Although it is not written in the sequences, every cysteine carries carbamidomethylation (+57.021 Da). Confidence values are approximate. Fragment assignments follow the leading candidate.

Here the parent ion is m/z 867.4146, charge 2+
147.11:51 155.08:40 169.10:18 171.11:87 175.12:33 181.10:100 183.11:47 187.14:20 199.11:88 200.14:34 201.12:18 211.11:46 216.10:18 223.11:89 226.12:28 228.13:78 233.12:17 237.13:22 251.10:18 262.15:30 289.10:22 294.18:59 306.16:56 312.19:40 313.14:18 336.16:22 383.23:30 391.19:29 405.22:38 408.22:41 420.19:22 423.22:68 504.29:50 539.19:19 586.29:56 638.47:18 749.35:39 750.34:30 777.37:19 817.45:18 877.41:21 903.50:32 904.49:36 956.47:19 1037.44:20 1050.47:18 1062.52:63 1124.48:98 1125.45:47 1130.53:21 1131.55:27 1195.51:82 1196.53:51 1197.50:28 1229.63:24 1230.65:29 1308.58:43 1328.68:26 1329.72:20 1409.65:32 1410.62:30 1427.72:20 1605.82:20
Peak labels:
mz,ion
147.11,y1
423.22,y3
586.29,y4
749.35,y5
877.41,y6
1037.44,y7
1124.48,y8
1195.51,y9
1308.58,y10
1409.65,y11
228.13,b2
405.22,y3-H2O
211.11,b2-NH3
408.22,b4-H2O
1130.53,b10-H2O
200.14,a2
294.18,int PTL-H2O
312.19,int PTL
383.23,int PTLA
Peptide matches:
* LNPTLASCQYYFEK: almost certain, 99%
Mods: only the fixed ones
Molecular formula: C79H116N18O24S
Precursor error: +0.9 ppm
Explained intensity: 38%
Protein match: Protein CIMAP1C (CIMAP1C, Q8IXM7)
Residues: 116-129
Residues the ladder does not order: L1-N2, F12-E13

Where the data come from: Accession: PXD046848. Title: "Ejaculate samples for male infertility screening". Sample species: Homo sapiens. The study compares the proteome of whole ejaculate with the proteomes of seminal plasma and spermatozoa separated from the same ejaculate. The aim is to judge whether ejaculate can serve as a simple specimen for protein markers of male fertility. Semen came from three healthy normozoospermic fertile donors; each fraction was measured by label-free shotgun proteomics with technical replicate injections. The digest was prepared with trypsin. Measurements were performed with Q Exactive HF as the instrument.